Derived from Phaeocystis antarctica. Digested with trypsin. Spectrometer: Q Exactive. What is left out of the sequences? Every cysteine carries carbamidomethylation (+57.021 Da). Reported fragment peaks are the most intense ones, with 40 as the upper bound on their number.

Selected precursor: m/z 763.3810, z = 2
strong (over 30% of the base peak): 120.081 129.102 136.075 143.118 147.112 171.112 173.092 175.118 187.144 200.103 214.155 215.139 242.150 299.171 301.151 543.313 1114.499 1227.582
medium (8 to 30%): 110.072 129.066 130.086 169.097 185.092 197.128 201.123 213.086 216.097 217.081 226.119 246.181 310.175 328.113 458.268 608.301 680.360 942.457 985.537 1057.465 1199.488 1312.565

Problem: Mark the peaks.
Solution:
mz,ion
147.112,y1
310.175,y2
680.360,y5
942.457,y7
1114.499,y9
1227.582,y10
171.112,b2
299.171,b3
129.102,y1-H2O
130.086,y1-NH3
143.118,a2
200.103,internal AQ
214.155,internal QL-CO
242.150,internal QL
120.081,immonium F
136.075,immonium Y

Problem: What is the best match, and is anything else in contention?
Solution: VAQLGDFDEQLYK (0.99)

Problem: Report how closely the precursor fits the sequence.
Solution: Error in ppm: +0.9 (calculated m/z 763.3803).

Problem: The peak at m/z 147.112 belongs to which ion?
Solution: At m/z 147.112 the ion is y1, which denotes the last residue (K), charge 1+.

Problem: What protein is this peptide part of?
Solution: serine--tRNA ligase (PANT1444_LOCUS15412, A0A7S0F1D6), residues 211 to 223.

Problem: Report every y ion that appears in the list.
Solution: y1, y2, y5, y7, y9 and y10.